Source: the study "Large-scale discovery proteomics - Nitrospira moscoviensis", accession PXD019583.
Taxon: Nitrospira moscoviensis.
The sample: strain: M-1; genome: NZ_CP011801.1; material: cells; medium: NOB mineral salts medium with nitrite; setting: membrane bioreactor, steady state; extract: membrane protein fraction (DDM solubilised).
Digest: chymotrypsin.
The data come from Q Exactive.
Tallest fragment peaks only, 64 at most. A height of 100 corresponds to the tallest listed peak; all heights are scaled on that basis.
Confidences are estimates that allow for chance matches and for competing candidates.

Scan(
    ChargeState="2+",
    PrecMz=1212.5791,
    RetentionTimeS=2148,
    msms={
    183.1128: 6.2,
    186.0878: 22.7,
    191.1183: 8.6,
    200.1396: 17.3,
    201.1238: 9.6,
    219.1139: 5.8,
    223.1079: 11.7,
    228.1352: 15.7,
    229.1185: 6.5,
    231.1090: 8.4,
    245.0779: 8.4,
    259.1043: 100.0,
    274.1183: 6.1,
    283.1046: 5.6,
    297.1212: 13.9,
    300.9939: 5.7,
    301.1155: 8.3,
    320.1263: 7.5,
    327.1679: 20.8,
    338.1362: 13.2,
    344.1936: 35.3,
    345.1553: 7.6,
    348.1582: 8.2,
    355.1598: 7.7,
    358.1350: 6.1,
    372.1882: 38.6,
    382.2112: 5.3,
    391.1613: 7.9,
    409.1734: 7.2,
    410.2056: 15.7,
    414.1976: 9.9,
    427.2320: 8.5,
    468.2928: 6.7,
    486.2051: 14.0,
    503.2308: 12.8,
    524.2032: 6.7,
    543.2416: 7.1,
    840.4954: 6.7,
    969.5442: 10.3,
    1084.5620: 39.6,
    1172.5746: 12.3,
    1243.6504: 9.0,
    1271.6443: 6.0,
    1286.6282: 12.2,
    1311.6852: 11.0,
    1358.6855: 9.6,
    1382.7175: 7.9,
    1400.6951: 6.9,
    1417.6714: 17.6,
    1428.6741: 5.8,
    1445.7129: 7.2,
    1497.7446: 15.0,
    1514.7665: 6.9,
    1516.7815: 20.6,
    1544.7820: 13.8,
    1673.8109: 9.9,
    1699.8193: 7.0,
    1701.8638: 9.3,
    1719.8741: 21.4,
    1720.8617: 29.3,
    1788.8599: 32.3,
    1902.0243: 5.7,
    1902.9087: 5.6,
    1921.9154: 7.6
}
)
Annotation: 223.1079 -> y2, 338.1362 -> y3, 409.1734 -> y4, 1719.8741 -> y16, 1921.9154 -> y18, 259.1043 -> b3, 372.1882 -> b4, 503.2308 -> b5, 1172.5746 -> b11, 1271.6443 -> b12, 1358.6855 -> b13, 1445.7129 -> b14, 1544.7820 -> b15, 1673.8109 -> b16, 1788.8599 -> b17, 320.1263 -> y3-18, 391.1613 -> y4-18, 1701.8638 -> y16-18, 355.1598 -> b4-17, 486.2051 -> b5-17, 1428.6741 -> b14-17, 231.1090 -> a3, 344.1936 -> a4, 1243.6504 -> a12, 1516.7815 -> a15, 186.0878 -> internal NA, 200.1396 -> internal NI-28, 201.1238 -> internal VE-28, 228.1352 -> internal NI, 229.1185 -> internal VE, 245.0779 -> internal ED, 301.1155 -> internal NAN[Deamidated], 358.1350 -> internal NAN[Deamidated]G, 414.1976 -> internal DLNA, 468.2928 -> internal PTLR
Proposed peptide: SGNIMSDPTLRVSSVEDLNAN[Deamidated]GF (firm)
Molecular formula: C101H162N28O39S | Monoisotopic mass: 2423.1275 Da | Precursor error: +6.7 ppm | Explained intensity: 63% | Backbone bonds with an ion: 14 of 22 | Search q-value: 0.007 | Source protein: Putative Nitrite oxidoreductase, membrane subunit (NITMOv2_3624, A0A0K2GGE5) | Organism: Nitrospira moscoviensis | Measured neutral mass: 2423.144 Da